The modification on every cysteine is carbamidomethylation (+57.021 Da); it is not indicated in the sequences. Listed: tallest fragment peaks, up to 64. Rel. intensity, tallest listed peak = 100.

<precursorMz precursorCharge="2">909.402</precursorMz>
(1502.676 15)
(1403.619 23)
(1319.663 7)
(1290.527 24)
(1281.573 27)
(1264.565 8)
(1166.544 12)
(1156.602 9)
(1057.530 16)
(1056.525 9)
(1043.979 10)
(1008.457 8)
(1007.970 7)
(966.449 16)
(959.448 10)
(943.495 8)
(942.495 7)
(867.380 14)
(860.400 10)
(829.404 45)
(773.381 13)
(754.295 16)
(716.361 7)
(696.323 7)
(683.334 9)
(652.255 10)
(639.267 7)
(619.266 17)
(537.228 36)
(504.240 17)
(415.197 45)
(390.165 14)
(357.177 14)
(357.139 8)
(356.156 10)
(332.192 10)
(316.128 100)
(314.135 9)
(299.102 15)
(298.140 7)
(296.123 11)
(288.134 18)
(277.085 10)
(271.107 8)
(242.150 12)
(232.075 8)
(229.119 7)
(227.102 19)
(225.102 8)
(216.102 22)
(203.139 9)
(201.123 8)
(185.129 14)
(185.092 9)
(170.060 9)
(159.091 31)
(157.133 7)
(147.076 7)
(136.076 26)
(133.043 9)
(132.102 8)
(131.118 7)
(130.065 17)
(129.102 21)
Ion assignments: 136.076 (Y immonium), 159.091 (W immonium), 288.134 (a_2), 296.123 (y_2), 316.128 (b_2), 356.156 (internal PSGN), 357.139 (internal DPSG), 415.197 (b_3), 537.228 (y_5), 652.255 (y_6), 1166.544 (b_10), 1281.573 (b_11), 1290.527 (y_12), 1403.619 (y_13), 1502.676 (y_14)
Peptide candidates:
1. WEVISDEHGIDPSGNY - 90%
Share of listed intensity explained: 41%; Bond coverage: 6 of 15; From protein: Tubulin beta-3 chain (TUBB3, Q13509); Protein positions: 21-36; Precursor neutral mass: 1816.789 Da; Order taken from the database: W1-E2, S5-I10, P12-G14, N15-Y16

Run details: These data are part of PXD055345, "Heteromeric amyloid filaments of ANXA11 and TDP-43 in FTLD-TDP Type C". The origin of the sample is Homo sapiens. Sarkosyl-insoluble filaments, HFIP disassembly, urea, reduction/alkylation, chymotrypsin digestion, STAGE-tip fractionation (5-60% MeCN), nanoLC C18, Q Exactive Plus, DDA top15. Recorded for this sample: material: prefrontal cortex, sarkosyl-insoluble filament extract; clinical group: FTLD-TDP type C; extract: sarkosyl-insoluble, chymotrypsin digest; fraction: 2. Proteolytic enzyme: chymotrypsin. The peptide ions were fragmented by HCD; the mass spectrometer was Q Exactive Plus.